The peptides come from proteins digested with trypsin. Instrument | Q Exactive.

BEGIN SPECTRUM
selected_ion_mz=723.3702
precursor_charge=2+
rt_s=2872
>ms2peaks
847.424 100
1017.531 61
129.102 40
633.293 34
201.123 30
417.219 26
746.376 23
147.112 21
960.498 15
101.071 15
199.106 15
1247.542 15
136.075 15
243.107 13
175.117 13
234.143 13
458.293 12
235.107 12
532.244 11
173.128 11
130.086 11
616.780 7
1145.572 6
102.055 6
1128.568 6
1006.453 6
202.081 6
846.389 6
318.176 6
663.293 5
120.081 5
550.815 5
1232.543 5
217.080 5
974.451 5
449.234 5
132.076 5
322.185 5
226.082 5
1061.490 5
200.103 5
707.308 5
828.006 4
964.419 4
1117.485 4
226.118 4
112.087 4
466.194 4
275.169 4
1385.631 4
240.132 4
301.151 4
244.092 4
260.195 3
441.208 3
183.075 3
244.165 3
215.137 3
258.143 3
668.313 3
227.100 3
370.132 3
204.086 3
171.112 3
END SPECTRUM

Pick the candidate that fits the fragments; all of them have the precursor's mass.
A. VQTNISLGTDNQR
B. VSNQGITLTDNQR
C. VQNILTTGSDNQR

B, VSNQGITLTDNQR.

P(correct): 0.99
Labelled peaks:
- 101.071: immonium Q
- 112.087: immonium R-NH3
- 171.112: GI internal
- 175.117: y1
- 202.081: SN internal
- 215.137: IT internal
- 217.080: TD internal
- 243.107: NQ internal
- 301.151: b3
- 417.219: y3
- 532.244: y4
- 633.293: y5
- 746.376: y6
- 847.424: y7
- 960.498: y8
- 1017.531: y9
- 1128.568: y10-NH3
- 1145.572: y10